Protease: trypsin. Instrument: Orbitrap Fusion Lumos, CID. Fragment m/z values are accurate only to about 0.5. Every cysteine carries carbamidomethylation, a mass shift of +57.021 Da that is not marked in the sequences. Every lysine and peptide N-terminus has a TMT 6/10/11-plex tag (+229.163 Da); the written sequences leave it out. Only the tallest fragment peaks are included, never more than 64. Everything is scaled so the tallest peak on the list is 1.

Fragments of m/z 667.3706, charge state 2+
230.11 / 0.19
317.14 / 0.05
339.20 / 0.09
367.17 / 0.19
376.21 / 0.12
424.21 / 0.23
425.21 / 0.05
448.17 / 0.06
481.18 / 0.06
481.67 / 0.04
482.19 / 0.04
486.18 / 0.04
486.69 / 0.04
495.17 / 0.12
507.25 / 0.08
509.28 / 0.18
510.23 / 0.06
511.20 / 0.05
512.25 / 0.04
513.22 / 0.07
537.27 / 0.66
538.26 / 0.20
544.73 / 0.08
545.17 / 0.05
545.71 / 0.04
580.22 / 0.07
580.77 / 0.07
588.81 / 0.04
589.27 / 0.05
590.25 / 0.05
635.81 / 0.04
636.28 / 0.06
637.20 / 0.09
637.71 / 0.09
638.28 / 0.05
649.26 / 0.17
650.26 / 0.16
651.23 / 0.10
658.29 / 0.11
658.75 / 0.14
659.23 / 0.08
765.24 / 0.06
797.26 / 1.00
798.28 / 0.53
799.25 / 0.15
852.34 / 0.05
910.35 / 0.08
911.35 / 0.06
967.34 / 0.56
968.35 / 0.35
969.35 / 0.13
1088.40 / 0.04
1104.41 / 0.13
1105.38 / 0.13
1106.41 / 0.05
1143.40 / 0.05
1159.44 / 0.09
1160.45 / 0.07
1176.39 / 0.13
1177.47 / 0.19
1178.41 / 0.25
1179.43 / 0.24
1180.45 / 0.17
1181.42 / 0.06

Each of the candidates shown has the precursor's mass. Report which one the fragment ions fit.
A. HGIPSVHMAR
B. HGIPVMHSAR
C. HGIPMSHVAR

Option C. b and y ions matched in the spectrum: 10 for A, 10 for B and 14 for C.

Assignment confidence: very strong
Assignments: a1 at 339.20; b1 at 367.17; b2 at 424.21; b2 isotope at 425.21; y4 at 482.19; b7^2+ at 495.17; a3 at 509.28; b3 at 537.27; b3 isotope at 538.26; parent-H2O^2+ at 658.29; b5 at 765.24; y7 at 797.26; y7 isotope at 798.28; b6 at 852.34; y8 at 910.35; y8 isotope at 911.35; y9 at 967.34; y9 isotope at 968.35; b8 at 1088.40; b9 at 1159.44; b9 isotope at 1160.45